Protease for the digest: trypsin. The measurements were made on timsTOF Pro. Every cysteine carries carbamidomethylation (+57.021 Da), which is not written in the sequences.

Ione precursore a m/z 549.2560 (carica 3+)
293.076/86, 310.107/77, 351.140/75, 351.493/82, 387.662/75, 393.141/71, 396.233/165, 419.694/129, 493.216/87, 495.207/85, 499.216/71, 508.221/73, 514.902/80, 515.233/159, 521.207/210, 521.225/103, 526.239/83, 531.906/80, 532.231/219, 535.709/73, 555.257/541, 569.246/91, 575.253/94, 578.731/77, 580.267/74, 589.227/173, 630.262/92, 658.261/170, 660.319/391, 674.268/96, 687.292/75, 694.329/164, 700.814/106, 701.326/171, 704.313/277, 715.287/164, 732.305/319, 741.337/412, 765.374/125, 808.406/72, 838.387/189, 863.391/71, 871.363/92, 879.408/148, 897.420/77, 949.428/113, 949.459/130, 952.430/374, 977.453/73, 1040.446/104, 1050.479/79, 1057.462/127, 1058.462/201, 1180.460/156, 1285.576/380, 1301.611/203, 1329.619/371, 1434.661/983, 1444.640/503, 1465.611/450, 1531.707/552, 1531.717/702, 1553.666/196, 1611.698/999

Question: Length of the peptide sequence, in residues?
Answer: Its length is 14 residues.

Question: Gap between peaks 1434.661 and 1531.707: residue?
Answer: For a gap of 97.046, the match is proline (P), with residue mass 97.053.

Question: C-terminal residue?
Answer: K, lysine.

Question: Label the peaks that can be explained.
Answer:
| m/z | ion |
|---|---|
| 1434.66 | y12 |
| 1531.71 | y13 |
| 555.26 | y4 |
| 741.34 | y5 |
| 660.32 | y11^2+ |
| 952.43 | y8 |
| 1301.61 | y11-18 |
| 838.39 | y6 |
| 694.33 | b6 |
| 419.69 | y6^2+ |
| 310.11 | b3-17 |

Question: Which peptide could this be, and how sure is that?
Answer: NPDNRPGGPWCFTK
Estimated confidence: 99%

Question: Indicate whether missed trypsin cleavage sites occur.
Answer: None.

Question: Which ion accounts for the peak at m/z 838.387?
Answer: Identity of m/z 838.387: y6 - the last 6 residues (PWCFTK), charge 1+.

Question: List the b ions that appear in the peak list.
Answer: b6.